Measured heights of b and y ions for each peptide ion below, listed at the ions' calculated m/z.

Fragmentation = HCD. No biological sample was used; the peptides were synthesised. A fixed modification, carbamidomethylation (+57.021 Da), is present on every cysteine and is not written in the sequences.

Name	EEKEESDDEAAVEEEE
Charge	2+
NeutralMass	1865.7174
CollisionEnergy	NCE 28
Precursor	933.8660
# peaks
Mz 148.060 Int 0.30 = y1
Mz 259.092 Int 1.00 = b2
Mz 277.103 Int 0.30 = y2
Mz 406.146 Int 0.17 = y3
Mz 516.230 Int 0.06 = b4
Mz 535.188 Int 0.24 = y4
Mz 546.204 Int 0.05 = b9(2+)
Mz 581.723 Int 0.19 = b10(2+)
Mz 617.241 Int 0.21 = b11(2+)
Mz 634.257 Int 0.13 = y5
Mz 645.273 Int 0.11 = b5
Mz 666.776 Int 0.07 = b12(2+)
Mz 705.294 Int 0.07 = y6
Mz 731.297 Int 0.09 = b13(2+)
Mz 732.305 Int 0.03 = b6
Mz 776.331 Int 0.03 = y7
Mz 795.818 Int 0.06 = b14(2+)
Mz 847.332 Int 0.08 = b7
Mz 860.339 Int 0.02 = b15(2+)
Mz 905.373 Int 0.02 = y8
Mz 962.359 Int 0.08 = b8
Mz 1091.401 Int 0.08 = b9
Mz 1162.438 Int 0.16 = b10
Mz 1233.475 Int 0.32 = b11
Mz 1332.544 Int 0.29 = b12
Mz 1461.586 Int 0.13 = b13
Mz 1590.629 Int 0.06 = b14

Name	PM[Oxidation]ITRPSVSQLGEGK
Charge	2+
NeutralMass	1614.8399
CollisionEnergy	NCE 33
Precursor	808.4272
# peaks
Mz 147.113 Int 0.43 = y1
Mz 204.134 Int 1.00 = y2
Mz 245.095 Int 0.28 = b2
Mz 333.177 Int 0.24 = y3
Mz 390.198 Int 0.57 = y4
Mz 503.282 Int 0.29 = y5
Mz 557.290 Int 0.31 = b10(2+)
Mz 799.413 Int 0.13 = b7
Mz 1001.526 Int 0.14 = y10
Mz 1113.572 Int 0.23 = b10
Mz 1371.759 Int 0.13 = y13
Mz 1412.720 Int 0.13 = b13

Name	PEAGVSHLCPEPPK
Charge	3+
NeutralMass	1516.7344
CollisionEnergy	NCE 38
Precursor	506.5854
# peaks
Mz 147.113 Int 0.33 = y1
Mz 171.113 Int 0.06 = y3(2+)
Mz 227.103 Int 0.39 = b2
Mz 244.166 Int 0.53 = y2
Mz 284.160 Int 0.02 = y5(2+)
Mz 298.140 Int 0.07 = b3
Mz 339.664 Int 0.12 = b7(2+)
Mz 341.218 Int 1.00 = y3
Mz 355.161 Int 0.06 = b4
Mz 396.206 Int 0.05 = b8(2+)
Mz 454.230 Int 0.04 = b5
Mz 476.221 Int 0.27 = b9(2+)
Mz 489.247 Int 0.06 = y8(2+)
Mz 532.763 Int 0.03 = y9(2+)
Mz 541.262 Int 0.06 = b6
Mz 567.314 Int 0.10 = y5
Mz 589.269 Int 0.05 = b11(2+)
Mz 610.808 Int 0.05 = y11(2+)
Mz 646.327 Int 0.05 = y12(2+)
Mz 678.321 Int 0.09 = b7
Mz 727.344 Int 0.08 = y6
Mz 791.405 Int 0.05 = b8
Mz 840.428 Int 0.08 = y7
Mz 951.435 Int 0.15 = b9
Mz 977.487 Int 0.03 = y8
Mz 1064.519 Int 0.05 = y9

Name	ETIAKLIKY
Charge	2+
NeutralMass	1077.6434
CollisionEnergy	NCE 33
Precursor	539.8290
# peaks
Mz 182.081 Int 0.94 = y1
Mz 231.098 Int 0.49 = b2
Mz 310.176 Int 1.00 = y2
Mz 344.182 Int 0.17 = b3
Mz 368.242 Int 0.10 = y6(2+)
Mz 415.219 Int 0.14 = b4
Mz 423.260 Int 0.24 = y3
Mz 424.784 Int 0.21 = y7(2+)
Mz 449.292 Int 0.33 = b8(2+)
Mz 475.308 Int 0.20 = y8(2+)
Mz 536.344 Int 0.24 = y4
Mz 543.314 Int 0.10 = b5
Mz 656.398 Int 0.48 = b6
Mz 664.439 Int 0.35 = y5
Mz 735.476 Int 0.81 = y6
Mz 769.482 Int 0.36 = b7
Mz 848.560 Int 0.49 = y7
Mz 897.577 Int 0.10 = b8
Mz 949.608 Int 0.09 = y8

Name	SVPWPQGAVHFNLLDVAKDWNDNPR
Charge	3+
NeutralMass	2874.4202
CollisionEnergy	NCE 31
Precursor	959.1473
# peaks
Mz 175.119 Int 0.06 = y1
Mz 187.108 Int 0.08 = b2
Mz 272.172 Int 0.08 = y2
Mz 386.215 Int 0.27 = y3
Mz 501.242 Int 0.03 = y4
Mz 522.747 Int 0.04 = y8(2+)
Mz 558.265 Int 0.04 = y9(2+)
Mz 607.799 Int 0.06 = y10(2+)
Mz 615.284 Int 0.03 = y5
Mz 801.364 Int 0.17 = y6
Mz 908.952 Int 0.05 = y15(2+)
Mz 916.391 Int 0.17 = y7
Mz 977.482 Int 0.16 = y16(2+)
Mz 1027.016 Int 0.07 = y17(2+)
Mz 1044.486 Int 0.09 = y8
Mz 1091.045 Int 0.13 = y19(2+)
Mz 1115.523 Int 0.13 = y9
Mz 1155.075 Int 0.05 = y20(2+)
Mz 1203.601 Int 1.00 = y21(2+)
Mz 1214.591 Int 0.10 = y10
Mz 1296.641 Int 0.05 = y22(2+)
Mz 1329.618 Int 0.09 = y11
Mz 1345.167 Int 0.08 = y23(2+)
Mz 1442.702 Int 0.04 = y12

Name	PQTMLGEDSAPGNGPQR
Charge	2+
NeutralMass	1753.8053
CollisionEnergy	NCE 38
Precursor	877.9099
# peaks
Mz 175.119 Int 0.13 = y1
Mz 226.119 Int 1.00 = b2
Mz 327.166 Int 0.83 = b3
Mz 400.230 Int 0.08 = y3
Mz 457.252 Int 0.16 = y4
Mz 458.207 Int 0.19 = b4
Mz 571.291 Int 0.10 = b5
Mz 571.295 Int 0.10 = y5
Mz 628.312 Int 0.06 = b6
Mz 628.316 Int 0.06 = y6
Mz 725.369 Int 0.79 = y7
Mz 757.355 Int 0.02 = b7
Mz 796.406 Int 0.18 = y8
Mz 872.382 Int 0.01 = b8
Mz 883.438 Int 0.83 = y9
Mz 998.465 Int 0.31 = y10
Mz 1127.504 Int 0.14 = b11
Mz 1127.508 Int 0.14 = y11
Mz 1184.525 Int 0.84 = b12
Mz 1184.529 Int 0.84 = y12
Mz 1297.613 Int 0.35 = y13
Mz 1428.654 Int 0.19 = y14
Mz 1529.701 Int 0.21 = y15

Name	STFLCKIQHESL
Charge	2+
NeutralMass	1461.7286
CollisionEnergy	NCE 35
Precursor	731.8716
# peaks
Mz 110.071 Int 1.00 = imm(H)
Mz 132.102 Int 0.24 = y1
Mz 189.087 Int 0.62 = b2
Mz 219.134 Int 0.21 = y2
Mz 336.155 Int 0.50 = b3
Mz 348.177 Int 0.04 = y3
Mz 449.239 Int 0.24 = b4
Mz 485.235 Int 0.72 = y4
Mz 507.755 Int 0.09 = y8(2+)
Mz 558.287 Int 0.13 = b9(2+)
Mz 564.298 Int 0.06 = y9(2+)
Mz 609.270 Int 0.09 = b5
Mz 613.294 Int 0.19 = y5
Mz 622.808 Int 0.10 = b10(2+)
Mz 637.832 Int 0.02 = y10(2+)
Mz 666.324 Int 0.03 = b11(2+)
Mz 688.356 Int 0.03 = y11(2+)
Mz 726.378 Int 0.16 = y6
Mz 737.365 Int 0.07 = b6
Mz 850.449 Int 0.28 = b7
Mz 854.473 Int 0.24 = y7
Mz 978.508 Int 0.25 = b8
Mz 1014.504 Int 0.40 = y8
Mz 1115.567 Int 0.07 = b9
Mz 1127.588 Int 0.16 = y9
Mz 1274.656 Int 0.07 = y10

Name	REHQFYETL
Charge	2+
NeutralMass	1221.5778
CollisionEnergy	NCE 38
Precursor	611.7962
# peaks
Mz 132.102 Int 0.20 = y1
Mz 233.150 Int 0.29 = y2
Mz 276.138 Int 1.00 = b4(2+)
Mz 286.151 Int 0.12 = b2
Mz 349.672 Int 0.49 = b5(2+)
Mz 423.210 Int 0.48 = b3
Mz 431.204 Int 0.07 = b6(2+)
Mz 495.725 Int 0.07 = b7(2+)
Mz 551.268 Int 0.67 = b4
Mz 698.337 Int 0.60 = b5
Mz 800.383 Int 0.01 = y6
Mz 861.400 Int 0.19 = b6
Mz 990.443 Int 0.19 = b7
Mz 1091.490 Int 0.01 = b8

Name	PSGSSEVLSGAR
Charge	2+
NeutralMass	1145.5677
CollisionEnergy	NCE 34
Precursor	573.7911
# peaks
Mz 175.119 Int 0.13 = y1
Mz 185.092 Int 0.35 = b2
Mz 242.114 Int 0.11 = b3
Mz 246.156 Int 0.01 = y2
Mz 303.178 Int 0.08 = y3
Mz 329.146 Int 0.12 = b4
Mz 390.210 Int 0.22 = y4
Mz 416.178 Int 0.02 = b5
Mz 503.294 Int 0.31 = y5
Mz 525.265 Int 0.01 = y11(2+)
Mz 545.220 Int 0.06 = b6
Mz 602.362 Int 0.30 = y6
Mz 644.289 Int 0.05 = b7
Mz 731.405 Int 0.19 = y7
Mz 757.373 Int 0.02 = b8
Mz 818.437 Int 0.31 = y8
Mz 844.405 Int 0.01 = b9
Mz 905.469 Int 0.17 = y9
Mz 962.490 Int 0.69 = y10
Mz 1049.522 Int 1.00 = y11

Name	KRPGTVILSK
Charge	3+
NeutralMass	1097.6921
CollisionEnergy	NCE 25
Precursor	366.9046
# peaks
Mz 143.105 Int 0.01 = b2(2+)
Mz 147.113 Int 0.38 = y1
Mz 174.118 Int 0.03 = y3(2+)
Mz 220.142 Int 0.02 = b4(2+)
Mz 230.660 Int 0.22 = y4(2+)
Mz 234.145 Int 0.86 = y2
Mz 270.666 Int 0.05 = b5(2+)
Mz 280.194 Int 0.05 = y5(2+)
Mz 285.203 Int 0.05 = b2
Mz 320.200 Int 0.12 = b6(2+)
Mz 347.229 Int 1.00 = y3
Mz 359.229 Int 0.01 = y7(2+)
Mz 376.742 Int 0.11 = b7(2+)
Mz 407.755 Int 0.17 = y8(2+)
Mz 433.285 Int 0.06 = b8(2+)
Mz 439.278 Int 0.03 = b4
Mz 460.313 Int 0.96 = y4
Mz 476.801 Int 0.05 = b9(2+)
Mz 485.806 Int 0.25 = y9(2+)
Mz 540.325 Int 0.07 = b5
Mz 559.381 Int 0.19 = y5
Mz 639.394 Int 0.21 = b6
Mz 660.429 Int 0.02 = y6
Mz 717.451 Int 0.06 = y7
Mz 752.478 Int 0.12 = b7
Mz 814.503 Int 0.02 = y8

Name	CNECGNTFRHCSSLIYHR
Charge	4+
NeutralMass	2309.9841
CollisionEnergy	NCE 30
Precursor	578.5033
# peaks
Mz 175.119 Int 0.27 = y1
Mz 238.124 Int 0.16 = y3(2+)
Mz 275.081 Int 0.14 = b2
Mz 294.666 Int 0.05 = y4(2+)
Mz 312.178 Int 0.21 = y2
Mz 404.123 Int 0.07 = b3
Mz 475.241 Int 1.00 = y3
Mz 508.524 Int 0.05 = b12(3+)
Mz 518.256 Int 0.04 = y8(2+)
Mz 537.535 Int 0.13 = b13(3+)
Mz 583.286 Int 0.20 = y14(3+)
Mz 588.325 Int 0.55 = y4
Mz 636.630 Int 0.23 = y15(3+)
Mz 679.644 Int 0.06 = y16(3+)
Mz 701.409 Int 0.18 = y5
Mz 738.370 Int 0.13 = y11(2+)
Mz 788.441 Int 0.18 = y6
Mz 788.894 Int 0.15 = y12(2+)
Mz 805.798 Int 0.07 = b13(2+)
Mz 845.915 Int 0.05 = y13(2+)
Mz 874.426 Int 0.21 = y14(2+)
Mz 875.473 Int 0.23 = y7
Mz 954.441 Int 0.06 = y15(2+)